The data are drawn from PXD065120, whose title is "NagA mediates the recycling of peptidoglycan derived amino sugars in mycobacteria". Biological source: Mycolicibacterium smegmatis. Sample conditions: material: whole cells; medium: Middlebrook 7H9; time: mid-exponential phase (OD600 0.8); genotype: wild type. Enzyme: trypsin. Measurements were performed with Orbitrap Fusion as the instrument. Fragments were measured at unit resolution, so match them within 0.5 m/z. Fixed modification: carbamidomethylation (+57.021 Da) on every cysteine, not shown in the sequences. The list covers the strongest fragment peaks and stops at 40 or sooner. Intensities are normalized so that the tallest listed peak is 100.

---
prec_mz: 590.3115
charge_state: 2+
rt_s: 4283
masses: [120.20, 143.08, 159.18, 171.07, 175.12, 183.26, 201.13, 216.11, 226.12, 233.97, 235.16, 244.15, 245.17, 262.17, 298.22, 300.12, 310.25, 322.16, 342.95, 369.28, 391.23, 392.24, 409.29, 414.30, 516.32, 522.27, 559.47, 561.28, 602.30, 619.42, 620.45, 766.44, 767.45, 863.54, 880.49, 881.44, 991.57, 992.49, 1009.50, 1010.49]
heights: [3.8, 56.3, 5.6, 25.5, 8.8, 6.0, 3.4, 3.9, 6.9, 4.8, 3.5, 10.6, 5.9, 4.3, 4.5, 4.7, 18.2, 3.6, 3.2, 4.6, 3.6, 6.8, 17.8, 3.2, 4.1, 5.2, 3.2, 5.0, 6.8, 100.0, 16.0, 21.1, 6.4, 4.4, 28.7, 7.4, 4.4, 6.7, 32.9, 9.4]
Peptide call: AVENFPISFR
Confidence: 99%
Not ruled out: none found
Elemental formula: C55H82N14O15
Bond coverage: 8 of 9
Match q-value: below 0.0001
Taxon: Mycolicibacterium smegmatis
Peak assignments:
y1 175.12
y2 322.16
y3 409.29
y4 522.27
y5 619.42
y5²⁺ 310.25
y6 766.44
y7 880.49
y8 1009.50
b2 171.07
b3 300.12
b4 414.30
b5 561.28
y3-H2O 391.23
y3-NH3 392.24
y5-NH3 602.30
y7-NH3 863.54
y8-H2O 991.57
y8-NH3 992.49
a2 143.08
immonium F 120.20
y5 iso1 620.45
y6 iso1 767.45
y7 iso1 881.44
y8 iso1 1010.49